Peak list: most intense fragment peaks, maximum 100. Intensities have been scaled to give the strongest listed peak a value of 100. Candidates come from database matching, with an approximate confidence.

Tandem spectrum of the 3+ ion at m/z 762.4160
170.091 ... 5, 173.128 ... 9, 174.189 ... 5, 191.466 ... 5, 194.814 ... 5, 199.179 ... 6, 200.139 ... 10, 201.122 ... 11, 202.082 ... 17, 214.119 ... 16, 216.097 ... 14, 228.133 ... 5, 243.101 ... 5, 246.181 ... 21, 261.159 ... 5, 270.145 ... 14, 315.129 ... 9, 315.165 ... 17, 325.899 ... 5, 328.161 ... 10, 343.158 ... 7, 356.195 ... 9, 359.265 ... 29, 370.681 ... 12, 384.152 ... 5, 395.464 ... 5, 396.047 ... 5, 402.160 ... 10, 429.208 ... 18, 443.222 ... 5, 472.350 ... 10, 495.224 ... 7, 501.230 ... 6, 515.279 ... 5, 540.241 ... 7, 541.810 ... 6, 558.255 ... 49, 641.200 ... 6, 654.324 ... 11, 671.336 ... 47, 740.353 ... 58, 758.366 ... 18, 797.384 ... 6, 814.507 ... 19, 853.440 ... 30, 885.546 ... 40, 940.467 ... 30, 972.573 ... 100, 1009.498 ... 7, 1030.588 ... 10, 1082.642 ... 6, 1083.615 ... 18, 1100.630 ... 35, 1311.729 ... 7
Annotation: 173.128 int. LS-CO, 200.139 int. NL-CO, 201.122 int. LS, 202.082 int. SN, 214.119 b(2), 216.097 int. NT, 228.133 int. NL, 246.181 y(2), 315.129 int. ADQ, 315.165 int. ISN, 328.161 b(3), 356.195 int. NLQ, 359.265 y(3), 402.160 int. GNTE, 429.208 b(4), 443.222 int. SNLQ, 472.350 y(4), 540.241 b(5)-H2O, 541.810 y(10)-H2O 2+, 558.255 b(5), 671.336 b(6), 740.353 b(7)-H2O, 758.366 b(7), 814.507 y(7), 853.440 b(8)-H2O, 885.546 y(8), 940.467 b(9)-H2O, 972.573 y(9), 1083.615 y(10)-NH3, 1100.630 y(10)
Putative IDs:
  [Carbamidomethyl]-VGNTELSISNLQSADQVLLVK 75%
Neutral mass: 2284.226 Da

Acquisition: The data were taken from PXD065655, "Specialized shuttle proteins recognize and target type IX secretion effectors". The sample originates from Flavobacterium johnsoniae. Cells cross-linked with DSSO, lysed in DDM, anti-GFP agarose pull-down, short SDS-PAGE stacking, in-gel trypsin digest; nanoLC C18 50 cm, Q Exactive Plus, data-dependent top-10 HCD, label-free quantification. Conditions of this sample: strain: CJ1827 (streptomycin-resistant derivative of ATCC 17061); material: cell lysate; medium: Casitone Yeast Extract (CYE); extract: anti-GFP co-immunoprecipitation after DSSO cross-linking. Protease used: trypsin. What were the spectra measured on? Q Exactive Plus. Peaks come from MaxQuant's processed lists, in which most multiply charged fragments are given as 1+.